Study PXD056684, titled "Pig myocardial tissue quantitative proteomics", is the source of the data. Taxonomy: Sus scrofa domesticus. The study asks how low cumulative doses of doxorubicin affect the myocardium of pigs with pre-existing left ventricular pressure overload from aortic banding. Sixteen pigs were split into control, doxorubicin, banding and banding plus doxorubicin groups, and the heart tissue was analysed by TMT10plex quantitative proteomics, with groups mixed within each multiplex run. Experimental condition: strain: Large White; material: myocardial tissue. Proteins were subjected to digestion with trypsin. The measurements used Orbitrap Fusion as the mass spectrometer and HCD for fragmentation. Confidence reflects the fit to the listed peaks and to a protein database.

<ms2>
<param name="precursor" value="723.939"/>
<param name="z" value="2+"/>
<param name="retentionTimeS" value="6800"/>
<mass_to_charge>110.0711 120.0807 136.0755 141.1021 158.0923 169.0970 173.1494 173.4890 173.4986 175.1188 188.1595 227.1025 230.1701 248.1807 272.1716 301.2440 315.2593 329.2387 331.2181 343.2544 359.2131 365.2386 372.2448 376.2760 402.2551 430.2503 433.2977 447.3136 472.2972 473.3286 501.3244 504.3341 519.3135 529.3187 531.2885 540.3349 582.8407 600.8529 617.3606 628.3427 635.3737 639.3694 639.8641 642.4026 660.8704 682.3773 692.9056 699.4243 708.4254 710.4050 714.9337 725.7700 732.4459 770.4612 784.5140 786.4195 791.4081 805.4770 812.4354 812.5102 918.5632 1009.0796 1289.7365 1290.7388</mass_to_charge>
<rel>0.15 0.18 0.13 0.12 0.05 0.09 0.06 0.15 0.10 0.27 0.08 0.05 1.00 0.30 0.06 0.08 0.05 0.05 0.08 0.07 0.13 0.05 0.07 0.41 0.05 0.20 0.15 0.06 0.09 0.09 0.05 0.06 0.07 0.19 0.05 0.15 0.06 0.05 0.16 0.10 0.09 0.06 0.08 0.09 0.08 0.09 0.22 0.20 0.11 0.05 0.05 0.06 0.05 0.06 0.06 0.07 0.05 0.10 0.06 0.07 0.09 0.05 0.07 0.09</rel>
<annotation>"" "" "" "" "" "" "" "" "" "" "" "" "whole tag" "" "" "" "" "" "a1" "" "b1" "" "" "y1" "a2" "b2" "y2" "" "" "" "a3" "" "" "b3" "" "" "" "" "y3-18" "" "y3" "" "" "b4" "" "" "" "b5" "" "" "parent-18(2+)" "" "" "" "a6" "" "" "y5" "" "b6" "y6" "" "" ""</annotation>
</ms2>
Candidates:
1. (+229.16)-EAVLGLW(+15.99)GK(+229.16) - 90%
Modifications: a TMT 6/10/11-plex tag on the N-terminus, oxidation on W7 and a TMT 6/10/11-plex tag on K9; Formula: C62[13C]8H113N13[15N]2O17; Monoisotopic mass: 1445.8648 Da; Explained intensity: 43%; Cleavages seen: 8 of 8; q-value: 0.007; Precursor neutral mass: 1445.863 Da; Stretches of unproven order: none